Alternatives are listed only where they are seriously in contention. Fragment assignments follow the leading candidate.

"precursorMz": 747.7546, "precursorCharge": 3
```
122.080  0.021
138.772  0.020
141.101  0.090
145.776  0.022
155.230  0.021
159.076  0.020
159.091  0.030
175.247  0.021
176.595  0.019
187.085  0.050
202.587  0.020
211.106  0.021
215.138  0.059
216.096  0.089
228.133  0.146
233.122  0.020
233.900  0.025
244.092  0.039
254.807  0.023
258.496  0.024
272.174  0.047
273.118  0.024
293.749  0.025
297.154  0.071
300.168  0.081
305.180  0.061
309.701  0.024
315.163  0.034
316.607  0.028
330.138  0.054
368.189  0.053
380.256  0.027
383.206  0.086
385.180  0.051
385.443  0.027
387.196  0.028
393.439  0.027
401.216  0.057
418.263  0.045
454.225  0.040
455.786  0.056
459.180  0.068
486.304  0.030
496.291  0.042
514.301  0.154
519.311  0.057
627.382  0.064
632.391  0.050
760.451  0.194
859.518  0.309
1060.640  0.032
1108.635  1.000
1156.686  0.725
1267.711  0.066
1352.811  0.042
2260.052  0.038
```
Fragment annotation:
m/z 159.076: internal AS
m/z 159.091: immonium W
m/z 215.138: internal TL
m/z 216.096: internal SQ
m/z 228.133: internal VQ
m/z 244.092: internal NE
m/z 272.174: a2
m/z 300.168: b2
m/z 305.180: y3
m/z 330.138: internal SQN
m/z 383.206: b3-H2O
m/z 401.216: b3
m/z 418.263: y4
m/z 459.180: internal SQNE
m/z 486.304: a4
m/z 496.291: b4-H2O
m/z 514.301: b4
m/z 519.311: y5
m/z 627.382: b5
m/z 632.391: y6
m/z 760.451: y7
m/z 859.518: y8
m/z 1156.686: y11
m/z 1267.711: y12-H2O
Best match: LWTLISQNEPSLVQITLASK, near certain
Formula: C102H169N25O31
Calculated monoisotopic mass: 2240.2416 Da
Precursor error: +0.2 ppm
Cleavages seen: 11 of 19

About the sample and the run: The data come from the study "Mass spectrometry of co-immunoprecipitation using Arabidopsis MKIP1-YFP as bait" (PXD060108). Derived from Arabidopsis thaliana. Conditions of this sample: strain: Col-0; extract: anti-YFP co-immunoprecipitate. Proteolysis: trypsin. Instrument used: Q Exactive. Processing: isotope clusters collapsed and converted to charge 1; other peaks left as measured.